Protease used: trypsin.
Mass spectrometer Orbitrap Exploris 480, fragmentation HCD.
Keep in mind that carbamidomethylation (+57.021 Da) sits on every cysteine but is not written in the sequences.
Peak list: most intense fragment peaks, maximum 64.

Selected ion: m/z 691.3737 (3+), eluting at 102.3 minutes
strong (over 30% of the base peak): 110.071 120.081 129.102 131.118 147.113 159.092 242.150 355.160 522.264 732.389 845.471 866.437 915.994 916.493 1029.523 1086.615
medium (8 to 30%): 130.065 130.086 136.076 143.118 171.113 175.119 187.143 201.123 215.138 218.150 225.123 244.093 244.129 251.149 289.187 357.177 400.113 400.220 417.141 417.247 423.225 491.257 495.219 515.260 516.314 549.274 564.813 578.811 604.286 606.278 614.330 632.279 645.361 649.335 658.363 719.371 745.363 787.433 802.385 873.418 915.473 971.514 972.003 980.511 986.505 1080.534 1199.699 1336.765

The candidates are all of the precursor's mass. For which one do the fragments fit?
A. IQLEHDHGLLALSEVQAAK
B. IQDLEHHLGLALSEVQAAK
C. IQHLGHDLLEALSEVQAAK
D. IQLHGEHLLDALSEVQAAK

Option B: IQDLEHHLGLALSEVQAAK. Counting the matched b and y ions gives 17 for A, 19 for B, 13 for C and 13 for D.

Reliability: near certain
Ion assignments: [(242.150, "b(2)"), (110.071, "immonium H"), (732.389, "y(7)"), (1086.615, "y(11)"), (129.102, "y(1)-H2O"), (147.113, "y(1)"), (915.994, "y(17)++"), (845.471, "y(8)"), (522.264, "b(9)++"), (357.177, "b(3)"), (289.187, "y(3)"), (1199.699, "y(12)"), (171.113, "int(LG)"), (218.150, "y(2)"), (971.514, "y(18)-NH3++"), (225.123, "b(2)-NH3"), (417.247, "y(4)"), (130.086, "y(1)-NH3"), (614.330, "b(11)++"), (516.314, "y(5)"), (143.118, "int(LG-CO)"), (578.811, "b(10)++"), (645.361, "y(6)"), (1336.765, "y(13)"), (201.123, "y(2)-NH3"), (495.219, "int(DLEH)"), (986.505, "b(8)"), (244.093, "int(QD)"), (873.418, "b(7)"), (400.220, "y(4)-NH3"), (251.149, "int(HL)")]